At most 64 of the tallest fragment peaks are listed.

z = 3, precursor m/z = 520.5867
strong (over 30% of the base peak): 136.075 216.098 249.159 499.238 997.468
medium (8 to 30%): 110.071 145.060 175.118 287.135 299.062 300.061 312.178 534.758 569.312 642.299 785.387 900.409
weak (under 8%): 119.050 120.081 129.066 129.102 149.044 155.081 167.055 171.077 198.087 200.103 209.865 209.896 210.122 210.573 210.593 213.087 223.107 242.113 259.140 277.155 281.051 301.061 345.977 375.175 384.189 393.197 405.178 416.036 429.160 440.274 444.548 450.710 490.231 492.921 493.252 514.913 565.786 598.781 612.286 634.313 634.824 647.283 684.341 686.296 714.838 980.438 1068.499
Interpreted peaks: 175.12 y1 +R, 312.18 y2 +H, 440.27 y3 +K, 569.31 y4 +E, 684.34 y5 +D, 785.39 y6 +T, 393.20 y6^2+, 900.41 y7 +D, 450.71 y7^2+, 997.47 y8 +P, 499.24 y8^2+, 1068.50 y9 +A, 534.76 y9^2+, 598.78 y11^2+ +GA, 642.30 y12^2+ +S, 277.16 b2 +LY, 384.19 y6-H2O^2+, 980.44 y8-NH3, 490.23 y8-H2O^2+, 259.14 b2-H2O, 249.16 a2, 514.91 parent-NH3^3+, 129.07 internal GA, 145.06 internal SG, 198.09 internal SGA-H2O, 200.10 internal GAA, 213.09 internal PD, 216.10 internal SGA, 287.14 internal SGAA, 429.16 internal PDTD, 686.30 internal PDTDEK, 110.07 Imm-H, 136.08 Imm-Y
Candidate peptides:
1) LYSGAAPDTDEKHR (confidence 99%)
Modifications: none
Elemental formula: C66H102N20O24
Share of listed intensity explained: 80%
Order taken from the database: L1-Y2, G4-A5

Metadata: Digested with trypsin. The instrument was Q Exactive HF.